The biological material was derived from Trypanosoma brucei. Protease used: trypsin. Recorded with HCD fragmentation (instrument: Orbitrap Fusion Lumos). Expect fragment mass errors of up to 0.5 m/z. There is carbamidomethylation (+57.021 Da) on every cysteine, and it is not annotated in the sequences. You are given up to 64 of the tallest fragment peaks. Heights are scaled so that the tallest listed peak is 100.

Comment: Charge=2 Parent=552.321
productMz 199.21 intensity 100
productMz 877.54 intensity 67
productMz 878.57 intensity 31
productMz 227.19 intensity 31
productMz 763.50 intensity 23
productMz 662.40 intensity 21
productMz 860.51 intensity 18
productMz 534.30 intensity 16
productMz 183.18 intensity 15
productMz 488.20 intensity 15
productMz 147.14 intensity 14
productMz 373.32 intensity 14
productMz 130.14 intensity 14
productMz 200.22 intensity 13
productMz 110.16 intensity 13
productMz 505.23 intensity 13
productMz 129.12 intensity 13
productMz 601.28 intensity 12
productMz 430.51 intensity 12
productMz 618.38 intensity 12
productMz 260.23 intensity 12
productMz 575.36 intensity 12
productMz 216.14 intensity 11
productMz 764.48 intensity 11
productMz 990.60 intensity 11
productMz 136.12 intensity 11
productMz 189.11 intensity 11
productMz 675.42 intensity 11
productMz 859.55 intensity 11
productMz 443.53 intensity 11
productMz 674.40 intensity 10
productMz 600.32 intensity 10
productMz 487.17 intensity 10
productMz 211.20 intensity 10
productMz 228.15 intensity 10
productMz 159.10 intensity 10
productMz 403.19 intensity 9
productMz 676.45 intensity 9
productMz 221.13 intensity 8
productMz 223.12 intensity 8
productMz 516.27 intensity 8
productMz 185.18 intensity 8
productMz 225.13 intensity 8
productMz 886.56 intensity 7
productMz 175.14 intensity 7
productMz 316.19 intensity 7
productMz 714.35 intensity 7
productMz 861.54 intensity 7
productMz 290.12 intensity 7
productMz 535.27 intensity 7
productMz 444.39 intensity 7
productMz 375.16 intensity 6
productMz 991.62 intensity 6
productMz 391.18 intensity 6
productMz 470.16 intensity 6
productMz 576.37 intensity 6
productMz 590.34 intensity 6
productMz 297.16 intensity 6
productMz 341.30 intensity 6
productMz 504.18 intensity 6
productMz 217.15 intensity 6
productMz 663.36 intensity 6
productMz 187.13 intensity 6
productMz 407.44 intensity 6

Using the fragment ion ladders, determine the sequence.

The precursor is at m/z 552.321, its charge is 2+, and its neutral mass is 1102.627 Da.

y ions: C-terminus first, starting mass water plus a proton (19.018):
y1 147.14: +128.12 = K/Q
y2 260.23: +113.09 = L/I
y3 373.32: +113.09 = L/I
y4 488.20: +114.88 = D
y5 575.36: +87.16 = S
y6 662.40: +87.04 = S
y7 763.50: +101.10 = T
y8 877.54: +114.04 = N
y9 990.60: +113.06 = L/I
From the last y ion to the whole peptide (MH+): 113.03 = L/I

Take a proton (1.007) as the start and read the b series from the N-terminus:
b2 227.19: +226.18 = a gap that could be E + P, or L/I + L/I
b3 341.30: +114.11 = N

The matching sequence is LLNTSSDLIK, which has a calculated mass of 1102.623 Da. The steps do not tell L from I or K from Q, so the letters chosen there are not shown by the ladders.

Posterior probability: 0.99
Labelled peaks: 129.12 y1-H2O | 130.14 y1-NH3 | 147.14 y1 | 199.21 a2 | 227.19 b2 | 260.23 y2 | 341.30 b3 | 373.32 y3 | 488.20 y4 | 575.36 y5 | 662.40 y6 | 663.36 y6 iso1 | 714.35 b7-NH3 | 763.50 y7 | 764.48 y7 iso1 | 860.51 y8-NH3 | 861.54 y8-NH3 iso1 | 877.54 y8 | 878.57 y8 iso1 | 990.60 y9 | 991.62 y9 iso1